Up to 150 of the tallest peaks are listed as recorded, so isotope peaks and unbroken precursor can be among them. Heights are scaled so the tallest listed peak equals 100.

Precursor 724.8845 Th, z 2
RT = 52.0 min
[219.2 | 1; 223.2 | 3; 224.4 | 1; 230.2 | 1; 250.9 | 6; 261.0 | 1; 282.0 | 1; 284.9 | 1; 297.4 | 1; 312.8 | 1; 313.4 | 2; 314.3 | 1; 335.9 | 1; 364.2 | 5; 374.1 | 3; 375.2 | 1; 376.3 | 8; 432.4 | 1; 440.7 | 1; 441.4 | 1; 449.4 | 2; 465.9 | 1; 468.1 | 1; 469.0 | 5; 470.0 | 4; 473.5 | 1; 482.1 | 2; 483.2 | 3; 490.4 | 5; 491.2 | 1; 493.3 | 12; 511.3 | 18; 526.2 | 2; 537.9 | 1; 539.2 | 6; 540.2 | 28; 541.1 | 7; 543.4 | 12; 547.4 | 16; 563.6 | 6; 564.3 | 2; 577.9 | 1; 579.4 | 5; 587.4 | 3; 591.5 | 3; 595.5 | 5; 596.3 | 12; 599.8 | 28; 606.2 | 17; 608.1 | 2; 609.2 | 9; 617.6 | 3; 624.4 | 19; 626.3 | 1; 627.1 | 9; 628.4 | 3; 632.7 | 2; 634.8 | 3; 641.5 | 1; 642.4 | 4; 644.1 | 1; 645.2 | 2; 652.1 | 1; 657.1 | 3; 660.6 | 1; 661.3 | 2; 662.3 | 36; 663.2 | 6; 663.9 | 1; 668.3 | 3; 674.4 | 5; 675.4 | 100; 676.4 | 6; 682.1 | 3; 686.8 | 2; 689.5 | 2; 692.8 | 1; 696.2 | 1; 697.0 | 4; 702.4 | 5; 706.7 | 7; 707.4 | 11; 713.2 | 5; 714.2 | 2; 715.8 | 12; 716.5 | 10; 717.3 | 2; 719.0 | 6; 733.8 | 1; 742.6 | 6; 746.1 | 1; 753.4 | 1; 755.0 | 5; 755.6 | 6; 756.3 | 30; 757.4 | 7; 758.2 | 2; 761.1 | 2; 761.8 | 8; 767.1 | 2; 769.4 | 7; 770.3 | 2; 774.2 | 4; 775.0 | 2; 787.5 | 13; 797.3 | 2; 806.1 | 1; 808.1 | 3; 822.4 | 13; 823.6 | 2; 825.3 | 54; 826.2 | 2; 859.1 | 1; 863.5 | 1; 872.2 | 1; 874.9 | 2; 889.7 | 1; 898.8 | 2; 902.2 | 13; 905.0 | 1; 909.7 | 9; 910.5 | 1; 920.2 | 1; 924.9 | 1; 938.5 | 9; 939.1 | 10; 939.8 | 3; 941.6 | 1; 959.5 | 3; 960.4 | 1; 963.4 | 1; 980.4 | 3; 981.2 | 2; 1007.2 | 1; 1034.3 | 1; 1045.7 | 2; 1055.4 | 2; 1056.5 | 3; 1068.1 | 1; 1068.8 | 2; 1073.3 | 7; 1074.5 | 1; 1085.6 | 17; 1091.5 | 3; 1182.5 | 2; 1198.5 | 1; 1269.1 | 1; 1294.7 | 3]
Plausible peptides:
- SYIFIYDGNK[TMT6plex] - firm, 99%
Molecular formula: C66[13C]4H102N13[15N]O19
Theoretical neutral mass: 1447.7550 Da
Mass error: -0.4 ppm
Intensity explained: 41%
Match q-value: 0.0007
From protein: Leukocyte surface antigen CD47 (Cd47, Q61735)
Species: Mus musculus
Order not shown by the fragments: S1-Y2
Fragment annotation: 376.3 (y1+), 490.4 (y2+), 547.4 (y3+), 662.3 (y4+), 825.3 (y5+), 938.5 (y6+), 1085.6 (y7+), 543.4 (y7++), 599.8 (y8++), 364.2 (b3+), 511.3 (b4+), 624.4 (b5+), 787.5 (b6+), 902.2 (b7+), 959.5 (b8+), 493.3 (b4-H2O+), 606.2 (b5-H2O+), 769.4 (b6-H2O+), 1056.5 (b9-NH3+), 223.2 (a2+), 483.2 (a4+), 596.3 (a5+), 715.8 (precursor-H2O++), 491.2 (y2+ isotope), 663.2 (y4+ isotope), 770.3 (b6-H2O+ isotope), 826.2 (y5+ isotope), 960.4 (b8+ isotope)

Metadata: Species listed for the study: Homo sapiens and Mus musculus. enzyme=trypsin. Peptides were fragmented with CID. The fragment scans are low resolution (about ±0.5 m/z).